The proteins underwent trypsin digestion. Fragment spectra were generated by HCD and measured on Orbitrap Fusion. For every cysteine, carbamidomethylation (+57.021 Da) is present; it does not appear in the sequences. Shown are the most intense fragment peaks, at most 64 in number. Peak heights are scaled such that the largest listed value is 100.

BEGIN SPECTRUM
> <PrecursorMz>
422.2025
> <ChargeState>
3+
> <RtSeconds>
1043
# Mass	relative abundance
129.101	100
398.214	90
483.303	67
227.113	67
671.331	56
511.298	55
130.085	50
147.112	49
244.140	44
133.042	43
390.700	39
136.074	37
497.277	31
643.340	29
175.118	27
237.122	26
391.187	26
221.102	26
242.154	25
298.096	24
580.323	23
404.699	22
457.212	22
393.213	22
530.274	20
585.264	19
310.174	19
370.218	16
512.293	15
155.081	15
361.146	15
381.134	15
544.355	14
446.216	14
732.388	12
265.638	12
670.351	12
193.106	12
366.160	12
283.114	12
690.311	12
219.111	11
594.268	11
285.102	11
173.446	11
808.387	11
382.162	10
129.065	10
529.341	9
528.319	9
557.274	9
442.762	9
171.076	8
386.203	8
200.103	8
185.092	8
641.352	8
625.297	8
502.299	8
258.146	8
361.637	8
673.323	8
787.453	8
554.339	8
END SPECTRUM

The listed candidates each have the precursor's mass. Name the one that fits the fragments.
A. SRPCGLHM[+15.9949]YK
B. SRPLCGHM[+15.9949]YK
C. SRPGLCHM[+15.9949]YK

C; SRPGLCHM[+15.9949]YK. Compare the matched b and y ions: 8 for A, 8 for B and 10 for C.

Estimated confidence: 99%
Ion assignments:
* 129.101 = y1-H2O
* 130.085 = y1-NH3
* 133.042 = imm(C(cam))
* 136.074 = imm(Y)
* 147.112 = y1
* 227.113 = b2-NH3
* 244.140 = b2
* 310.174 = y2
* 370.218 = a4
* 393.213 = y3-CH4SO
* 398.214 = b4
* 404.699 = b7^2
* 457.212 = y3
* 483.303 = a5
* 511.298 = b5
* 530.274 = y4-CH4SO
* 594.268 = y4
* 671.331 = b6
* 808.387 = b7